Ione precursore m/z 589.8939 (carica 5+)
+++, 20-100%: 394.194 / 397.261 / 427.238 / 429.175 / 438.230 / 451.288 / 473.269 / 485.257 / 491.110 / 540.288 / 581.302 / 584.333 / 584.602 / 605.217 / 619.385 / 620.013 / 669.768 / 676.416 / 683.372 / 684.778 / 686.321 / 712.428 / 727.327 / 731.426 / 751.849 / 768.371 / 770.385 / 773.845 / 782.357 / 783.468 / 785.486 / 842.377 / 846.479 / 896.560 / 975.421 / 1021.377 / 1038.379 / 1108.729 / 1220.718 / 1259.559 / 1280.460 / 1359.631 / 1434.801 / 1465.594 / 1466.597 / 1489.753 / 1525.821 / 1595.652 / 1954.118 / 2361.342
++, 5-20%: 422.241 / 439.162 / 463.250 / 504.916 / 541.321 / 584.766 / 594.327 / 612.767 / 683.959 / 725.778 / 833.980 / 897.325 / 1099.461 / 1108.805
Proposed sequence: AM[+15.9949]DEM[+15.9949]NGKEIEGEEIEIVLAKPPDKK, 0.90
PTMs: oxidation on M2 and oxidation on M5 | Molecular formula: C125H209N31O46S2 | Bonds covered: 8 of 25 | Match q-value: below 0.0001 | From protein: Heterogeneous nuclear ribonucleoprotein R (HNRNPR, O43390) | Location: 390-415 | Taxon: Homo sapiens | Stretches of unproven order: A1-E9, I10-E13, E14-I15, I17-V18, P22-K26
Annotated peaks: 485.257 = internal EIEI; 584.333 = y(5); 619.385 = y(11)++; 712.428 = y(6); 731.426 = y(13)-H2O++; 783.468 = y(7); 896.560 = y(8); 1021.377 = b(9)-NH3; 1038.379 = b(9); 1108.729 = y(10); 1220.718 = y(11)-NH3; 1466.597 = b(13)

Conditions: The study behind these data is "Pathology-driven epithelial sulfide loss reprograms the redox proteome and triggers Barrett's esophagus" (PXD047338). Species sampled: Homo sapiens. Conditions of this sample: material: esophageal biopsy. Digestion protease: trypsin. Mass spectrometer: timsTOF Pro 2.